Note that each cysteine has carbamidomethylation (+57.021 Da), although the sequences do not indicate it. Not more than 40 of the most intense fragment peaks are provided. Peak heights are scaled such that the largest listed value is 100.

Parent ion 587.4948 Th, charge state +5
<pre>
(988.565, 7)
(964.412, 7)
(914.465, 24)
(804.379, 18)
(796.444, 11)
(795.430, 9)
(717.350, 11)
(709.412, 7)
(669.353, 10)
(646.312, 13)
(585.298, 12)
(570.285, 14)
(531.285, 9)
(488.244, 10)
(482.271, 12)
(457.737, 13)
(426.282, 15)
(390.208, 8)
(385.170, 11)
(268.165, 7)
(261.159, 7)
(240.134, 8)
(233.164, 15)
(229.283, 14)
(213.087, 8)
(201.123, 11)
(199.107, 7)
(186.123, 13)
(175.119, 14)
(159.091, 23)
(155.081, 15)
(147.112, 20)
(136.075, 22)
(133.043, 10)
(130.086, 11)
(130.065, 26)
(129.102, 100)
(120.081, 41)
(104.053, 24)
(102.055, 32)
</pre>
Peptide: GKPTGEVEEMTEKPEMTAEEKQTLLK
Match probability: 0.60
Fragment matches:
mz,ion
147.112,y_1
988.565,y_8
186.123,b_2
570.285,b_6
669.353,b_7
129.102,y_1-H2O
130.086,y_1-NH3
102.055,imm. E
104.053,imm. M
Further peaks fit a co-eluting peptide: VRGLPWSCSADEVQR (3+, m/z 587.29): y_1 175.119, b_4 426.282, y_4 531.285, y_5 646.312, b_6 709.412, y_6 717.350, b_7 796.444, y_7 804.379, y_8 964.412

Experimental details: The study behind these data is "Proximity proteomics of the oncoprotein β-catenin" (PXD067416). The sample was prepared from Homo sapiens. Recorded for this sample: strain: HEK293T; material: cells, streptavidin pull-down of biotinylated proteins; treatment: biotin; dose: 500 µM biotin; time: 3 h biotin labelling; medium: DMEM with 10% fetal bovine serum. Peptides were generated by digestion with trypsin. Run on LTQ Orbitrap Velos, fragmented with HCD.